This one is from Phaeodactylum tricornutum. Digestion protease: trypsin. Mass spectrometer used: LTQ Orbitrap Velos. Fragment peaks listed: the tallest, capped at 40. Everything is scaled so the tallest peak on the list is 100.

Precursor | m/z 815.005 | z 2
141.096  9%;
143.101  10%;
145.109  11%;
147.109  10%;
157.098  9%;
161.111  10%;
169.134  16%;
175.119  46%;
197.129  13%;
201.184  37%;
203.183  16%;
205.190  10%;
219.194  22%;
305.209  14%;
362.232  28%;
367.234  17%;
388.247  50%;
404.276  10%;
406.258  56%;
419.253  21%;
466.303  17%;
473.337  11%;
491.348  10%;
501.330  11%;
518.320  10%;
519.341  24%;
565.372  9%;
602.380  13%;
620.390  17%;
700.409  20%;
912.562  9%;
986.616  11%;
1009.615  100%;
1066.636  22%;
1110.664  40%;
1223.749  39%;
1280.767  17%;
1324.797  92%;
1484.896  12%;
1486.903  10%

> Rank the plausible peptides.
(+304.21)-TITPVLGVVQAAR
ID confidence: 99%

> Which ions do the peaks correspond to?
y1 175.12, y7 700.41, y9 912.56, y10 1009.62, y11 1110.66, y12 1223.75, b1 406.26, b2 519.34, b3 620.39, b7 986.62, b2-H2O 501.33, b3-H2O 602.38, a2 491.35, internal GV 157.10, internal PV-CO 169.13, internal PV 197.13, internal PVLG 367.23, internal PVLGV 466.30, internal PVLGVV 565.37

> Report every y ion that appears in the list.
y1, y7, y9, y10, y11 and y12.

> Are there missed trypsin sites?
None.

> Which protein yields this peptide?
Argonaute-like protein (C7SYH2), residues 295 to 307.